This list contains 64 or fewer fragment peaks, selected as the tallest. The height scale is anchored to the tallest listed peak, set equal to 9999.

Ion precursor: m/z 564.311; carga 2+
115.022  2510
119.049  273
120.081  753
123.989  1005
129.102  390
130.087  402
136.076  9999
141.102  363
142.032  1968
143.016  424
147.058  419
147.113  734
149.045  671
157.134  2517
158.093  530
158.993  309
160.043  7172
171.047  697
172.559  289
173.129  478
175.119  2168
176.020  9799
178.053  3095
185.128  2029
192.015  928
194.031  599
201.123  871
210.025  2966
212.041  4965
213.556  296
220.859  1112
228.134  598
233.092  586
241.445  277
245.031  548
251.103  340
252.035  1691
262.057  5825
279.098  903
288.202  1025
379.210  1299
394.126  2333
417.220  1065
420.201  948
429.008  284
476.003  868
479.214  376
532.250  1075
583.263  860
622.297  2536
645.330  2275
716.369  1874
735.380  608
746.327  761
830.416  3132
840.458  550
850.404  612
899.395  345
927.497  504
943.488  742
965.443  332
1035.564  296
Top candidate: ALINALDNQR - 99%
Modified residues: none
Formula: C47H82N16O16
Calculated monoisotopic mass: 1126.6095 Da
Cleavages seen: 7 of 9
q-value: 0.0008
Stretches of unproven order: A1-L2, N8-Q9
Labelled peaks:
a2 157.134
y1-NH3 158.093
y1 175.119
b2 185.128
y3 417.220
y4 532.250
y5 645.330
y6 716.369
y7 830.416
y8 943.488

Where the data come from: Cleaved with trypsin. Instrument: Orbitrap Fusion. Fragments with a clear isotope pattern were recalculated as singly charged ions.